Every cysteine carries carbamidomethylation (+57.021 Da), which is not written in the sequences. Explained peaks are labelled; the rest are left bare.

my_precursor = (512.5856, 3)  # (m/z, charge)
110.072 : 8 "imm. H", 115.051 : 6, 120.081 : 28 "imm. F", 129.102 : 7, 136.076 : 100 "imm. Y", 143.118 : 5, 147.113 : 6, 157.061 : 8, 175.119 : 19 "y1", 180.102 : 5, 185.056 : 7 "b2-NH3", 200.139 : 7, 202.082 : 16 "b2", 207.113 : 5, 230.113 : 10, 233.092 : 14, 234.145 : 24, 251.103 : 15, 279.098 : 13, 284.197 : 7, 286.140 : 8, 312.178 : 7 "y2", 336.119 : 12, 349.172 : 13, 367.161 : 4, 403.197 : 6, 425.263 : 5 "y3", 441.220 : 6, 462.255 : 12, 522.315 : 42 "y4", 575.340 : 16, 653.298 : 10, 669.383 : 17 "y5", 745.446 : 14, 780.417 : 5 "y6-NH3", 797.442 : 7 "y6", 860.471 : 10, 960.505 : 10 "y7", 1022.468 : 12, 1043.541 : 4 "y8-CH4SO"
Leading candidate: SNNIM[Oxidation]YQFPLHR - 0.99
Modifications: oxidation on M5; Calculated mass: 1534.7351 Da; Share of listed intensity explained: 52%; Bonds covered: 8 of 11; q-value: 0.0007; Observed mass: 1534.735 Da; Stretches of unproven order: S1-N2, N3-M5

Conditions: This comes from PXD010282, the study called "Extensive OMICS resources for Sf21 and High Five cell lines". The study's record names Spodoptera frugiperda and Trichoplusia ni. Sample conditions: strain: Sf21; material: cells; extract: tryptic peptides, high pH reversed-phase prefractionated; method: MaxQuant Andromeda peak list, HCD FTMS. Digestion was done with trypsin. Processing: isotope clusters collapsed and converted to charge 1; other peaks left as measured.